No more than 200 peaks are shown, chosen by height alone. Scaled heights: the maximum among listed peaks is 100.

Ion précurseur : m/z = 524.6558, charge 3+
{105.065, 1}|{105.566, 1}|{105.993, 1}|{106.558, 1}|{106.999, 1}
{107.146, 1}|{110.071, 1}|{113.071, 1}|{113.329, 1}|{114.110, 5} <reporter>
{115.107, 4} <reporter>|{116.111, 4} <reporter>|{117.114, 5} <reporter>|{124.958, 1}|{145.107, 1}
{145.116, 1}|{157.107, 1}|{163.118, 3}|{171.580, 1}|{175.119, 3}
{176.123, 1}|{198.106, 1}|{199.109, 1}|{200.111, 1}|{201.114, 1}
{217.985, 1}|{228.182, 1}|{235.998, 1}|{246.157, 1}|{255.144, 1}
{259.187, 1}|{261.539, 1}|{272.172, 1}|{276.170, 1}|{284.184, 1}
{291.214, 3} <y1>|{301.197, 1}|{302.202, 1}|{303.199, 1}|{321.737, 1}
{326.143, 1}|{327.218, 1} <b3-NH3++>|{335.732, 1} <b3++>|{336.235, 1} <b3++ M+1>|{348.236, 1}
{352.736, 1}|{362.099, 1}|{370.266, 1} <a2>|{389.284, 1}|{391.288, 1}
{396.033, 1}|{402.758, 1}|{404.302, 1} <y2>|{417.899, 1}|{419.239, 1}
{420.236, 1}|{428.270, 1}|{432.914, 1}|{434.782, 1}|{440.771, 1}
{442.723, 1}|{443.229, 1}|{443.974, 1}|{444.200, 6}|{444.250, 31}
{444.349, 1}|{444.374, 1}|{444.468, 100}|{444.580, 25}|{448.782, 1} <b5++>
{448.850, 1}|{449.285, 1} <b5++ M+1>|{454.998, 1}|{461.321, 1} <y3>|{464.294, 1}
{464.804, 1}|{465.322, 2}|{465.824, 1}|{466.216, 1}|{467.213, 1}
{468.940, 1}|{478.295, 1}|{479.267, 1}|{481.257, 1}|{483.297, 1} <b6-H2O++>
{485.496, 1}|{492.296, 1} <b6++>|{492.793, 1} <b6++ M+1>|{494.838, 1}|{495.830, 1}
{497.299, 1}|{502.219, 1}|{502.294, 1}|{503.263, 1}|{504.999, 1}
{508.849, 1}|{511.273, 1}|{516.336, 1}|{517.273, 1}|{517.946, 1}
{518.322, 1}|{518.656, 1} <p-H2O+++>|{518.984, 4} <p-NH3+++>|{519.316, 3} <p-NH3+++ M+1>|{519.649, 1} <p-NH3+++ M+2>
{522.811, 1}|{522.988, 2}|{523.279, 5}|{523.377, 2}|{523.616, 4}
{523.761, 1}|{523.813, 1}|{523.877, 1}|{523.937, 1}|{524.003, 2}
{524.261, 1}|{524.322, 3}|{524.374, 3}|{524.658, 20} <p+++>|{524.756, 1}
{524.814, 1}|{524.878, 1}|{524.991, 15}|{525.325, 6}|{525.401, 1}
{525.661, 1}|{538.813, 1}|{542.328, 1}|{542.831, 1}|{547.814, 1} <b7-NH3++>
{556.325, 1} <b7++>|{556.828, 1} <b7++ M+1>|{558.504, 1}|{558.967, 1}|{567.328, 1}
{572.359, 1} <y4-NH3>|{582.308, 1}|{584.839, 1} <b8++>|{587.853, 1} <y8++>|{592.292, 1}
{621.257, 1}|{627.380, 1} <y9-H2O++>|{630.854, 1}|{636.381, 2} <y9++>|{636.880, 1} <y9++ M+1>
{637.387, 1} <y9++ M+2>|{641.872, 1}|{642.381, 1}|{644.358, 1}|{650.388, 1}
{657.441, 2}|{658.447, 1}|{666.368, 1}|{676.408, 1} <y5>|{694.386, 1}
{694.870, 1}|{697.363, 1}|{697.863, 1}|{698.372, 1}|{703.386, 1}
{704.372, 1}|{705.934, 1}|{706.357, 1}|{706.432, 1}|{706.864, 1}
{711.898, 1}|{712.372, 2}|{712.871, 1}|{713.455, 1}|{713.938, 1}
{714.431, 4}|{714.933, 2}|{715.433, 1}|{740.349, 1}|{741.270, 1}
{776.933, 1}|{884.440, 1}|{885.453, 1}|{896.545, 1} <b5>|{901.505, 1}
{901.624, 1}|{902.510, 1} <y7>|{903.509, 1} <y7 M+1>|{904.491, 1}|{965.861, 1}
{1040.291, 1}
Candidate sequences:
- [+144.1021]-RPK[+144.1021]PESQGIK[+144.1021]: fairly confident, 90%
Calculated mass: 1570.9520 Da | Precursor mass error: -4.1 ppm | Intensity explained: 19% | Cleavages seen: 8 of 9 | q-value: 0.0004 | Protein: Zinc finger protein 281 (ZNF281, Q9Y2X9) | Species: Homo sapiens | Precursor neutral mass: 1570.946 Da | Order not fixed by the main ion series: P4-E5

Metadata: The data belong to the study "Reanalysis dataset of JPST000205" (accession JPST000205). The analysed material came from Homo sapiens. Recorded for this sample: strain: HCT116; material: cells; health: colorectal cancer; itraq mix: metastatic clone (116, 117) vs non-metastatic parent clone (114, 115). Protease for the digest: trypsin. Mass spectrometer: LTQ Orbitrap Velos.